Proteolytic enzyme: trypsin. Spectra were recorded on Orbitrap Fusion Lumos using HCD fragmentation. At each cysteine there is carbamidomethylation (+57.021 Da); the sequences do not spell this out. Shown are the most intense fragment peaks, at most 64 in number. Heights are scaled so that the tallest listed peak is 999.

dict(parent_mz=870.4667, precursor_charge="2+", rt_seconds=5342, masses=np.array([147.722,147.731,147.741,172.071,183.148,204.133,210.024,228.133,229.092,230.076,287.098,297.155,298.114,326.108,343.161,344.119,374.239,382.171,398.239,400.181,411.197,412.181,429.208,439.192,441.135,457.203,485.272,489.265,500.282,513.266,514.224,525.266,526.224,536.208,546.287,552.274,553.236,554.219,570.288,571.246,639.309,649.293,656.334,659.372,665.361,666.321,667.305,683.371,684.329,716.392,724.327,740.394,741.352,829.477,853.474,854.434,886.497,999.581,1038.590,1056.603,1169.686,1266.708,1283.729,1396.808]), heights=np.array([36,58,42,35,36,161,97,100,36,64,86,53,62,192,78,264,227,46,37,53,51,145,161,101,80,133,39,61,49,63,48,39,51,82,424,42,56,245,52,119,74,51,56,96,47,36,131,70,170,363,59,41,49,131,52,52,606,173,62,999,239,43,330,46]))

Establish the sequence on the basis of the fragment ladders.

The precursor's neutral mass is 1738.919 Da, given m/z 870.4667 and charge 2+.

Starting from water plus a proton (19.018), the y series reads from the C-terminus:
y2 204.133: +185.115 = a gap that may be G + K (this step gives no order)
y4 374.239: +170.106 = a gap that may be A + V, or G + L/I (this step gives no order)
y5 489.265: +115.026 = D
y6 546.287: +57.022 = G
y7 659.372: +113.085 = L/I
y8 716.392: +57.020 = G
y9 829.477: +113.085 = L/I
y10 886.497: +57.020 = G
y11 999.581: +113.084 = L/I
y12 1056.603: +57.022 = G
y13 1169.686: +113.083 = L/I
y14 1283.729: +114.043 = N
y15 1396.808: +113.079 = L/I
The last y ion falls 343.12 short of MH+, which corresponds to a gap (residues unknown)

b ions read from the N-terminal end; the starting point is a proton (1.007):
b ion 172.071: +171.064 = a gap that may be G + N (this step gives no order)
b ion 229.092: +57.021 = G
b ion 344.119: +115.027 = D
b ion 457.203: +113.084 = L/I
b ion 571.246: +114.043 = N
b ion 684.329: +113.083 = L/I
b ion 741.352: +57.023 = G
b ion 854.434: +113.082 = L/I

What the steps support is {171.064}GDLNLGLGLGLGD{170.106}{185.115}; they leave the rest open. Mass does not tell L from I, so L stands for either.

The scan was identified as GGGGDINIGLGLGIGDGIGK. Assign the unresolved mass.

Gap 171.064 -> GGG (171.064)
Gap 170.106 -> GI (170.106)
Gap 185.115 -> GK (185.116)
Total: 1738.921 Da calculated, 1738.919 Da from the precursor.

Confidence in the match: firm, 99%
Annotation:
172.07 b3
204.13 y2
228.13 int. IN
229.09 b4
230.08 int. GGD
287.10 int. GGGD
326.11 b5-H2O
343.16 int. DIN
344.12 b5
374.24 y4
398.24 int. INIG
400.18 int. GDIN
429.21 a6
439.19 b6-H2O
457.20 b6
489.27 y5
546.29 y6
553.24 b7-H2O
554.22 b7-NH3
571.25 b7
656.33 a8
659.37 y7
666.32 b8-H2O
667.31 b8-NH3
684.33 b8
716.39 y8
724.33 b9-NH3
741.35 b9
829.48 y9
854.43 b10
886.50 y10
999.58 y11
1038.59 y12-H2O
1056.60 y12
1169.69 y13
1266.71 y14-NH3
1283.73 y14
1396.81 y15